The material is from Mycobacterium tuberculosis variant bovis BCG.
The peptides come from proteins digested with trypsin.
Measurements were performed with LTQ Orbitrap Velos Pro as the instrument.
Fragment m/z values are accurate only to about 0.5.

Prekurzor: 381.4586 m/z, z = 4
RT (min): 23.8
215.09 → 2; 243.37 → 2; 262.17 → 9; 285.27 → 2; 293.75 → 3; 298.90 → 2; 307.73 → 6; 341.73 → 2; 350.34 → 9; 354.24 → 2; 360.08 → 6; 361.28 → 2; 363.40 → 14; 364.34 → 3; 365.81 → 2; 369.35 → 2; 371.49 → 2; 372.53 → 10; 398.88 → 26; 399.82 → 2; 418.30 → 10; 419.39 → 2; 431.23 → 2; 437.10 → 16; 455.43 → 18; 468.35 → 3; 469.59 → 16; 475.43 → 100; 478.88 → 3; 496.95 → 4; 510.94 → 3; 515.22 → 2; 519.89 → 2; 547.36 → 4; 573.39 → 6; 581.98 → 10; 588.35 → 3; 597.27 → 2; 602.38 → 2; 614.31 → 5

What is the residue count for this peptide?
The peptide is 14 residues long.

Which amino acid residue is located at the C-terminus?
R = arginine.

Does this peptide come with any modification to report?
No, there is none to report.

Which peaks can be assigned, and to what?
262.17,y2 +SR
418.30,y4 +GV
588.35,y6 +GL
363.40,y7^2 +H
398.88,y8^2 +A
455.43,y9^2 +I
437.10,y12^3 +RNE
475.43,y13^3 +D
215.09,b2 +VD
614.31,b5 +RNE
496.95,b9^2
581.98,b11^2 +LG
419.39,y4 M+1

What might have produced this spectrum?
VDRNEIAHGLGVSR 99%

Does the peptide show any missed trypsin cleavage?
Yes: after R3 (1 in all).

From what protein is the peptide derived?
Uncharacterized HTH-type transcriptional regulator Rv0043c (Rv0043c, P9WMG9), residues 32 to 45.

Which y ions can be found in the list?
y2, y4, y6, y7, y8, y9, y12 and y13.

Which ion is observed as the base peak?
That peak, m/z 475.43, is y13^3: the last 13 residues (DRNEIAHGLGVSR), charge 3+.